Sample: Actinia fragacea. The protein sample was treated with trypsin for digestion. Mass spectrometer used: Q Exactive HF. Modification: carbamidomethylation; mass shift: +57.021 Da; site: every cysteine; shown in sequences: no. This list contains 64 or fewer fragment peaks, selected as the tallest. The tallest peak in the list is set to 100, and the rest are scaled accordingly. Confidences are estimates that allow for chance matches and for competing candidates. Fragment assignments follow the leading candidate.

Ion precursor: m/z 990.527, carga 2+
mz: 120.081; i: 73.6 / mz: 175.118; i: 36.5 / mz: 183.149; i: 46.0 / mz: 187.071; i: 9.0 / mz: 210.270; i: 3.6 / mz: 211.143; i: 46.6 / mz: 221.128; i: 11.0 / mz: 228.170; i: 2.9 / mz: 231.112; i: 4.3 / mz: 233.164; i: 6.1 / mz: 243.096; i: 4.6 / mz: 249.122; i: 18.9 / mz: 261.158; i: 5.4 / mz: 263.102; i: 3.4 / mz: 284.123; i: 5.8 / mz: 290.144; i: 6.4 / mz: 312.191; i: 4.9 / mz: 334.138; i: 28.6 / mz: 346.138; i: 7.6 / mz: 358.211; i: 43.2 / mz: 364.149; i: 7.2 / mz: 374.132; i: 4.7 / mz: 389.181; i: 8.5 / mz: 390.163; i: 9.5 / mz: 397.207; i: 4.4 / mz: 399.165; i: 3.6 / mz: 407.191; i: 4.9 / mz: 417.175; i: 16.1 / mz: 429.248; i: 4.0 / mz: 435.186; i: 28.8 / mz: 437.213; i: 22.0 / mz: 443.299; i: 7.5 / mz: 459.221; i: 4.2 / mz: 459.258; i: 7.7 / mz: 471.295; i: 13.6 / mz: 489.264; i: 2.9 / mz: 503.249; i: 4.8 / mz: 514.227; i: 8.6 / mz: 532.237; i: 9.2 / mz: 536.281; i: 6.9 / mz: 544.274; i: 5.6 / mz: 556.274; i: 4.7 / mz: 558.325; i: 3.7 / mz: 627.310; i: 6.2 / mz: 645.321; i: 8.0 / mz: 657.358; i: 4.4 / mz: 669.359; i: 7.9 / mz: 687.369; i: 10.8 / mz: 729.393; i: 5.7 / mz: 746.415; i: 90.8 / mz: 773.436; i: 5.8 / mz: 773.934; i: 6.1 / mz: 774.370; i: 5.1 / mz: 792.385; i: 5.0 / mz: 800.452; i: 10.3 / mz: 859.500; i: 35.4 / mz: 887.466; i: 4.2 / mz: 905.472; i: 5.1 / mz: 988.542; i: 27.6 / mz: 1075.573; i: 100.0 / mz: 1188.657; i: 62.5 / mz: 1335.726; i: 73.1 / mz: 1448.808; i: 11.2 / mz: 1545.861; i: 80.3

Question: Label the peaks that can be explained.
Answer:
- 175.118: y1
- 290.144: y2
- 437.213: y3
- 536.281: y4
- 746.415: y6
- 859.500: y7
- 988.542: y8
- 1075.573: y9
- 1188.657: y10
- 1335.726: y11
- 1448.808: y12
- 1545.861: y13
- 773.436: y13^2
- 187.071: b2
- 334.138: b3
- 435.186: b4
- 532.237: b5
- 645.321: b6
- 792.385: b7
- 905.472: b8
- 729.393: y6-NH3
- 417.175: b4-H2O
- 514.227: b5-H2O
- 627.310: b6-H2O
- 887.466: b8-H2O
- 407.191: a4
- 183.149: int(PI-CO)
- 211.143: int(PI)
- 221.128: int(FT-CO)
- 231.112: int(FT-H2O)
- 233.164: int(IF-CO)
- 249.122: int(FT)
- 261.158: int(IF)
- 263.102: int(DF)
- 312.191: int(TPI)
- 346.138: int(DFT-H2O)
- 358.211: int(PIF)
- 364.149: int(DFT)
- 459.258: int(FTPI)
- 471.295: int(PIFL)
- 558.325: int(PIFLS)
- 687.369: int(PIFLSE)
- 120.081: Imm-F
- 773.934: y13^2 13C

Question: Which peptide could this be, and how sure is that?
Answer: ADFTPIFLSEIPLVFDR
Match confidence: 99%